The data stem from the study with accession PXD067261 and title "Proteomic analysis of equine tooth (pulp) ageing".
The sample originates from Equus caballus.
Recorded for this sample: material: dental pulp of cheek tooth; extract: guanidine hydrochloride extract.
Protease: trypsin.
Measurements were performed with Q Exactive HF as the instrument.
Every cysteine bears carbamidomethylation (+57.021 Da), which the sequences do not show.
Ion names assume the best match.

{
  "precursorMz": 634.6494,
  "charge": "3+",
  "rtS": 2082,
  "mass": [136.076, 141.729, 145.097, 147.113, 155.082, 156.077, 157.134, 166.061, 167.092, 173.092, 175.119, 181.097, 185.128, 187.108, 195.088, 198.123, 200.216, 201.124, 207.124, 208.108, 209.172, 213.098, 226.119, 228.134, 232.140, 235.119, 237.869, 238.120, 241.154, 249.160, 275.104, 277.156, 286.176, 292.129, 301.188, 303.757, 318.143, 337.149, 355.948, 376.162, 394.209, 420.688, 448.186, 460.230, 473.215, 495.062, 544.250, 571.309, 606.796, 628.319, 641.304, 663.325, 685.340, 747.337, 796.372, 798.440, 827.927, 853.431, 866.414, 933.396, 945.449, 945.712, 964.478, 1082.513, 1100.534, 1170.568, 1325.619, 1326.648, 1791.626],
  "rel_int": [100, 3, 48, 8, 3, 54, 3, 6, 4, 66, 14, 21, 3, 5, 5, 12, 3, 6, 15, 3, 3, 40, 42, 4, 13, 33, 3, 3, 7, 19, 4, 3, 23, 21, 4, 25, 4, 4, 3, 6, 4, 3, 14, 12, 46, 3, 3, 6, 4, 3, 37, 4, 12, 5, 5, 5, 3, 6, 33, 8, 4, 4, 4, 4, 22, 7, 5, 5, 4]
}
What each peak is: y1 +H at 156.077, y2 +G at 213.098, y3 +Y at 376.162, y4 +P at 473.215, y5 +A at 544.250, y6 +P at 641.304, y8 +PQ at 866.414, y10 +PH at 1100.534, y12++ +PQ at 663.325, b2 +TA at 173.092, b3 +I at 286.176, y2-H2O at 195.088, b2-H2O at 155.082, a2 at 145.097, internal-AI-CO at 157.134, internal-AI at 185.128, internal-QP-CO at 198.123, internal-PH-CO at 207.124, internal-QP at 226.119, internal-PH at 235.119, internal-IY-CO at 249.160, internal-IY at 277.156, internal-YQ at 292.129, internal-PYG at 318.143, internal-PQPA at 394.209, internal-PQPH at 460.230, internal-PHPQPA at 628.319, internal-PQPHPQ at 685.340, Imm-Y at 136.076
Sequence: TAIYQPQPHPQPAPYGH (99%)
Calculated mass: 1900.9220 Da
Precursor mass error: +2.3 ppm
Explained intensity: 74%
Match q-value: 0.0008
Source protein: Fibronectin (FN1, Q28377)
Position in protein: 291-307
Protein's organism: Equus caballus
Precursor neutral mass: 1900.926 Da
Specificity: one end was not made by the enzyme
Residues the ladder does not order: T1-A2, Y4-Q5, P6-Q7, P8-H9, P10-Q11